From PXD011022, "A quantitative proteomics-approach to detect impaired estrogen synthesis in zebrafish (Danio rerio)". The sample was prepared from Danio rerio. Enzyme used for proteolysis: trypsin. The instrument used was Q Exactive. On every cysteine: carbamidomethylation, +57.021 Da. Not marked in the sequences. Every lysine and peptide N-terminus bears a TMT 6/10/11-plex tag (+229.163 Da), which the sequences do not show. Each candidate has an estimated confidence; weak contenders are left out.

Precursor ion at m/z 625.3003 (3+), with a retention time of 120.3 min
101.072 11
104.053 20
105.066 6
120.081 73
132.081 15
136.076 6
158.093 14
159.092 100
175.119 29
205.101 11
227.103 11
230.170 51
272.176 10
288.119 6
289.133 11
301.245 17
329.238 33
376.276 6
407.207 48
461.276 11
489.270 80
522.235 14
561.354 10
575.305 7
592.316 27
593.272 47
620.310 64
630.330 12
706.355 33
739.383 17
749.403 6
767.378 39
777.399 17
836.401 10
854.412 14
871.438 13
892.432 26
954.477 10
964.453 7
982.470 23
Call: VCMFSQWIADTMR (confidence 0.99)
Mods: only the fixed ones
Elemental formula: C79[13C]4H129N20[15N]O22S3
Calculated mass: 1872.8888 Da
Precursor error: -5.2 ppm
Measured neutral mass: 1872.879 Da
Residues whose order the peaks leave open: T11-M12
Peak annotations: y1+ (175.119), y3+ (407.207), y4+ (522.235), y5+ (593.272), y6+ (706.355), y7+ (892.432), b1+ (329.238), b2+ (489.270), b3+ (620.310), b4+ (767.378), b5+ (854.412), b6+ (982.470), y1-NH3+ (158.093), y2-NH3+ (289.133), b5-H2O+ (836.401), b6-H2O+ (964.453), a1+ (301.245), a2+ (461.276), a3+ (592.316), a4+ (739.383), a6+ (954.477), int. ADT (288.119), imm Q (101.072), imm M (104.053), imm F (120.081), imm W (159.092), tag ion (230.170)